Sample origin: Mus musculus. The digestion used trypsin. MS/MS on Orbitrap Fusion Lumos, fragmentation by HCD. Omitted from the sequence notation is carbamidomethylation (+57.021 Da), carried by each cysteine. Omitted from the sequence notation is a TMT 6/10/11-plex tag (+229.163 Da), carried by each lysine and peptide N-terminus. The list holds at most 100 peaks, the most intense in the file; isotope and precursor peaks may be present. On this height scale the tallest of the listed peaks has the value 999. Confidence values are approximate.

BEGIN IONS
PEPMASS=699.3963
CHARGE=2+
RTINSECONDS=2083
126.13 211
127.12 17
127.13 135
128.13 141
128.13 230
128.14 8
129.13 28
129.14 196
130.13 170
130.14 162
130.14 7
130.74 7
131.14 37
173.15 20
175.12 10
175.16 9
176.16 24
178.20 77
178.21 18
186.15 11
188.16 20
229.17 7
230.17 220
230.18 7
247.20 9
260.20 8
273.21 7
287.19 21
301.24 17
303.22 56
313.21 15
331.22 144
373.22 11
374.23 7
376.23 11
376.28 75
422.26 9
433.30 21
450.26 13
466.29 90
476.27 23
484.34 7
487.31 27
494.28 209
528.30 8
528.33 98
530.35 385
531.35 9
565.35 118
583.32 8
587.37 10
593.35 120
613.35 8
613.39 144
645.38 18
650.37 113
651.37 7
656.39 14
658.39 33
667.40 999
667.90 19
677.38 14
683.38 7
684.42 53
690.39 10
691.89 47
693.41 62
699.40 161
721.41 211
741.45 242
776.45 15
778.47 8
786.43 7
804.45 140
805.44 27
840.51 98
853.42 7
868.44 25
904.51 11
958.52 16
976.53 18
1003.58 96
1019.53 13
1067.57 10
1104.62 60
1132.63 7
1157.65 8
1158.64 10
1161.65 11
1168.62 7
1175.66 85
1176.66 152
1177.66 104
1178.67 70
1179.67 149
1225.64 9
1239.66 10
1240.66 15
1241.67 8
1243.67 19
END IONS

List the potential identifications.
  TYVGAM[+15.9949]PGK (99%)

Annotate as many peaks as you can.
- 126.13: tag reporter
- 127.12: tag reporter
- 127.13: tag reporter
- 128.13: tag reporter
- 128.13: tag reporter
- 128.14: tag reporter
- 129.13: tag reporter
- 129.14: tag reporter
- 130.13: tag reporter
- 130.14: tag reporter
- 130.14: tag reporter
- 131.14: tag reporter
- 230.17: tag ion
- 303.22: a1
- 331.22: b1
- 376.28: y1
- 433.30: y2
- 466.29: a2
- 476.27: b2-H2O
- 494.28: b2
- 530.35: y3
- 531.35: y3+i
- 565.35: a3
- 593.35: b3
- 613.39: y4-CH4SO
- 650.37: b4
- 651.37: b4+i
- 667.40: precursor-CH4SO(2+)
- 667.90: precursor-CH4SO(2+)+i
- 677.38: y4
- 684.42: y5-CH4SO
- 690.39: precursor-H2O(2+)
- 693.41: a5
- 699.40: precursor(2+)
- 721.41: b5
- 741.45: y6-CH4SO
- 804.45: b6-CH4SO
- 805.44: b6-CH4SO+i
- 840.51: y7-CH4SO
- 868.44: b6
- 904.51: y7
- 958.52: b8-CH4SO
- 1003.58: y8-CH4SO
- 1067.57: y8